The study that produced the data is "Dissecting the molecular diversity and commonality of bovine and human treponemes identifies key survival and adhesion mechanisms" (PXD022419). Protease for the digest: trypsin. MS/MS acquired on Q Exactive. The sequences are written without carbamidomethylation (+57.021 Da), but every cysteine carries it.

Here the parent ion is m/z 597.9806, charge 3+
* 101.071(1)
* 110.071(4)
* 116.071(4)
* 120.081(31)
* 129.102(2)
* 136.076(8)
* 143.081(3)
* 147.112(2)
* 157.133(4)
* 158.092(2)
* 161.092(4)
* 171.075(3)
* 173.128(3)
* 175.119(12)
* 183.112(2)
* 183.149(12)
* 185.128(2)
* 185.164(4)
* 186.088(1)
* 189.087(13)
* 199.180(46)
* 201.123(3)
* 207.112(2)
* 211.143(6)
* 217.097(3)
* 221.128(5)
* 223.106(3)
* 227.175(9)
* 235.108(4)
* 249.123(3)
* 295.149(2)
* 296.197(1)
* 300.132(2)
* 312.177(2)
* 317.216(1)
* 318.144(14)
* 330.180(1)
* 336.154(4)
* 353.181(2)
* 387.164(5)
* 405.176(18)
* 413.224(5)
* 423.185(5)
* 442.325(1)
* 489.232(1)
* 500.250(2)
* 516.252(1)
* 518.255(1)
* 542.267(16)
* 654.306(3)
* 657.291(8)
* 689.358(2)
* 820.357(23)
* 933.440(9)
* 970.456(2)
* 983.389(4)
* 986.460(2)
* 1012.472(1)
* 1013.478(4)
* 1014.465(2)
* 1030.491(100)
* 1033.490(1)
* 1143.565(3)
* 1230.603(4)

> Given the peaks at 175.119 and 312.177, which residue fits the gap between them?
The observed gap, 137.058, agrees with the residue mass of histidine (H), 137.059.

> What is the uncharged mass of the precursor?
By the relation M = (m/z − 1.00728) × 3, M is 1790.920 Da.

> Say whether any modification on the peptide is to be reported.
No modification to report.

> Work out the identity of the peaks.
175.119: y_1+ | 312.177: y_2+ | 413.224: y_3+ | 542.267: y_4+ | 657.291: y_5+ | 820.357: y_6+ | 933.440: y_7+ | 1030.491: y_8+ | 1143.565: y_9+ | 1230.603: y_10+ | 227.175: b_2+ | 158.092: y_1-NH3+ | 295.149: y_2-NH3+ | 1012.472: y_8-H2O+ | 296.197: b_3-H2O+ | 199.180: a_2+ | 161.092: int(ST-CO) | 171.075: int(ST-H2O) | 173.128: int(IS-CO) | 183.112: int(IS-H2O) | 183.149: int(IP-CO) | 189.087: int(ST) | 201.123: int(IS) | 207.112: int(FS-CO) | 211.143: int(IP) | 217.097: int(FS-H2O) | 221.128: int(TF-CO) | 235.108: int(FS) | 249.123: int(TF) | 318.144: int(STF-H2O) | 336.154: int(STF) | 423.185: int(STFS) | 489.232: int(PLYD) | 110.071: imm H | 120.081: imm F | 136.076: imm Y

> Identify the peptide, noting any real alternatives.
LISTFSIPLYDETHR [almost certain]